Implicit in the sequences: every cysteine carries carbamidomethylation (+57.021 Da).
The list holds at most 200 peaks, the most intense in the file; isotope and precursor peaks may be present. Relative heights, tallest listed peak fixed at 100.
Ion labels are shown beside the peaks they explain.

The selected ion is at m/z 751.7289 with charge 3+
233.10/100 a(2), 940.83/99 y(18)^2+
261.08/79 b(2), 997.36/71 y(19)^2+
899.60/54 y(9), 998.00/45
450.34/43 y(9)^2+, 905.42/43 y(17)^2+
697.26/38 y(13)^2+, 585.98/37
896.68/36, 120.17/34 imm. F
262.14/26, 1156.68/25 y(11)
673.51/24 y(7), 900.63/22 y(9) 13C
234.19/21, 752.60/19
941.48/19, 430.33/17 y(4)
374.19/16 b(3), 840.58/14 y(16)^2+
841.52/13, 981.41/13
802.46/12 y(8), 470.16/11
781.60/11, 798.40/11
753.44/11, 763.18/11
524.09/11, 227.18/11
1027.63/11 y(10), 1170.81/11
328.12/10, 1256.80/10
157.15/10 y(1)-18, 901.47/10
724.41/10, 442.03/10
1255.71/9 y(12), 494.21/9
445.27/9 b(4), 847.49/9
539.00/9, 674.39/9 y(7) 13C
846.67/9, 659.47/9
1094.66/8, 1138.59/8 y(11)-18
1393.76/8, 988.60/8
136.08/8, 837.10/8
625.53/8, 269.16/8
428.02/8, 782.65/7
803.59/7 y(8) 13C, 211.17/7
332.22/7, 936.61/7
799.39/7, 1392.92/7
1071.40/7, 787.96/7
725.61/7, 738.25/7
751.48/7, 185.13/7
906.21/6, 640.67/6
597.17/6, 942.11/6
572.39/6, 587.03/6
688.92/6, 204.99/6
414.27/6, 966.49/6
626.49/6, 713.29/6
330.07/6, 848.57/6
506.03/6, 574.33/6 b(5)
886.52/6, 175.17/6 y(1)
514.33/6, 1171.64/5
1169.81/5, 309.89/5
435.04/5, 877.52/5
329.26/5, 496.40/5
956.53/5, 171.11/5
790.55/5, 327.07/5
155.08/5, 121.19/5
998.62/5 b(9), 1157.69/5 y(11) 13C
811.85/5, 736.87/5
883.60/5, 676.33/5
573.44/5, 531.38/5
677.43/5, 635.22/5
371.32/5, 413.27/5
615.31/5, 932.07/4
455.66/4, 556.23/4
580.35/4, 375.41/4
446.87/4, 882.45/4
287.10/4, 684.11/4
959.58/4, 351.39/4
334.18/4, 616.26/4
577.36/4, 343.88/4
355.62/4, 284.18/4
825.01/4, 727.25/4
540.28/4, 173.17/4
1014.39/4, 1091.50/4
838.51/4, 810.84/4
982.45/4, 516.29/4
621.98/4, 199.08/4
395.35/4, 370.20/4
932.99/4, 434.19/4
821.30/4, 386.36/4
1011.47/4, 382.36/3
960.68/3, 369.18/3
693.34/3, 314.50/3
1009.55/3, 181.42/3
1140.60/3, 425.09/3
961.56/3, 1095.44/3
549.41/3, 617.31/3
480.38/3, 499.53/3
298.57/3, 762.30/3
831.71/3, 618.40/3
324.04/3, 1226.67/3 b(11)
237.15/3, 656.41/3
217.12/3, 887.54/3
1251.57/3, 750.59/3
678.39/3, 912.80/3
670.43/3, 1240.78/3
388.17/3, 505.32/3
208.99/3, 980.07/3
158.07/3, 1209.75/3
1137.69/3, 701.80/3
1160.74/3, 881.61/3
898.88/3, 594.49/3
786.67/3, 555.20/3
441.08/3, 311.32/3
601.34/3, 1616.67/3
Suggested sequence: LFLAEGVMHVEQPEGSVAALR
Certainty: 99%
Could also be: nothing close
Mods: none | Elemental formula: C100H161N27O30S | Error: +1.1 ppm | Explained intensity: 42% | Bonds covered: 13 of 20 | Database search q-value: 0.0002 | Measured neutral mass: 2252.165 Da

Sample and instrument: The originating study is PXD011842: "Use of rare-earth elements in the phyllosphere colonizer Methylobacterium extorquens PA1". Sample source (organism): Methylorubrum extorquens PA1. Sample details: strain: PA1; material: bacterial cells. Enzyme: trypsin. Instrument: Orbitrap Fusion; fragmentation: HCD. The fragment scans are low resolution (about ±0.5 m/z).